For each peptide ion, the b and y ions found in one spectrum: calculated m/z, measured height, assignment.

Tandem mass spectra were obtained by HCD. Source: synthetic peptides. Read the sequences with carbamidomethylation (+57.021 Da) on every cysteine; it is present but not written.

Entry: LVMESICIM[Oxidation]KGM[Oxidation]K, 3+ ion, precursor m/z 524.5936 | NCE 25
147.113 | 10 y1+
213.160 | 180 b2+
450.211 | 10 y7++
506.753 | 20 y8++
550.269 | 100 y9++
614.790 | 140 y10++
626.300 | 20 y5+
680.311 | 999 y11++
729.845 | 130 y12++
739.384 | 10 y6+
899.415 | 30 y7+
1099.531 | 10 y9+

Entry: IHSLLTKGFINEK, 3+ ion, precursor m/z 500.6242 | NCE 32
147.113 | 500 y1+
251.150 | 814 b2+
276.155 | 93 y2+
338.182 | 203 b3+
390.198 | 259 y3+
397.250 | 37 b7++
418.237 | 129 y7++
451.266 | 277 b4+
468.761 | 111 y8++
499.295 | 37 b9++
503.282 | 222 y4+
525.303 | 203 y9++
564.350 | 129 b5+
581.845 | 74 y10++
625.361 | 703 y11++
650.351 | 148 y5+
665.398 | 55 b6+
693.891 | 314 y12++
707.372 | 999 y6+
835.467 | 259 y7+
936.515 | 203 y8+
1049.599 | 129 y9+
1162.683 | 37 y10+

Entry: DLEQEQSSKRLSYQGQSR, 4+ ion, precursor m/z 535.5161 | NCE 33
175.119 | 120 y1+
229.118 | 380 b2+
262.151 | 60 y2+
358.161 | 60 b3+
390.210 | 40 y3+
447.231 | 360 y4+
466.248 | 40 y12+++
508.934 | 80 y13+++
547.789 | 140 y9++
551.948 | 160 y14+++
575.290 | 160 y5+
583.952 | 60 b15+++
594.634 | 300 y15+++
611.836 | 160 y10++
626.638 | 240 b16+++
637.649 | 999 y16+++
655.352 | 260 y11++
675.343 | 40 y17+++
698.868 | 719 y12++
738.353 | 100 y6+
762.898 | 539 y13++
825.385 | 80 y7+
827.419 | 779 y14++
891.448 | 40 y15++
938.469 | 20 y8+

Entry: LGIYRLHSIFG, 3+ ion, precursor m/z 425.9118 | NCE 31
171.113 | 80 b2+
223.108 | 529 y2+
284.197 | 20 b3+
336.192 | 10 y3+
415.238 | 40 y7++
427.256 | 400 b7++
470.772 | 999 b8++
496.769 | 10 y8++
527.314 | 60 b9++
553.311 | 10 y9++
581.822 | 90 y10++
603.361 | 60 b5+
716.445 | 60 b6+
829.468 | 10 y7+
853.504 | 40 b7+
940.536 | 150 b8+
992.531 | 20 y8+

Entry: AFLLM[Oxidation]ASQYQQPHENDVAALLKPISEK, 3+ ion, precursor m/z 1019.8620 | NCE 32
147.113 | 50 y1+
219.113 | 749 b2+
276.155 | 20 y2+
332.197 | 649 b3+
363.187 | 210 y3+
445.281 | 70 b4+
476.271 | 30 y4+
573.324 | 999 y5+
592.316 | 60 b5+
663.353 | 60 b6+
701.419 | 220 y6+
814.503 | 120 y7+
832.454 | 60 y15++
878.444 | 30 b8+
880.981 | 240 y16++
998.624 | 80 y9+
1009.039 | 40 y18++
1041.507 | 40 b9+
1069.662 | 100 y10+
1090.571 | 140 y19++
1154.600 | 20 y20++
1168.730 | 80 y11+
1198.116 | 130 y21++
1233.635 | 140 y22++
1283.757 | 30 y12+
1307.152 | 70 y23++
1397.800 | 40 y13+
1526.842 | 40 y14+
1663.901 | 20 y15+
1760.954 | 120 y16+

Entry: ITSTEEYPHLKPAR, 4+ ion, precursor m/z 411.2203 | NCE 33
172.108 | 30 y3++
175.119 | 140 y1+
215.139 | 160 b2+
246.156 | 20 y2+
273.505 | 20 y7+++
343.209 | 420 y3+
361.227 | 609 y6++
409.753 | 999 y7++
471.304 | 410 y4+
491.285 | 200 y8++
555.806 | 190 y9++
584.388 | 529 y5+
620.328 | 200 y10++
670.852 | 110 y11++
714.367 | 40 y12++
721.447 | 170 y6+
818.500 | 330 y7+
981.563 | 30 y8+
1110.605 | 20 y9+

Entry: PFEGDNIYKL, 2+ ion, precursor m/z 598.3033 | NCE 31
132.102 | 70 y1+
245.128 | 789 b2+
260.197 | 999 y2+
374.171 | 370 b3+
423.260 | 400 y3+
431.193 | 100 b4+
536.344 | 40 y4+
546.219 | 420 b5+
650.387 | 160 y5+
660.262 | 579 b6+
773.346 | 809 b7+
822.436 | 440 y7+
936.410 | 210 b8+
951.478 | 989 y8+
1098.547 | 929 y9+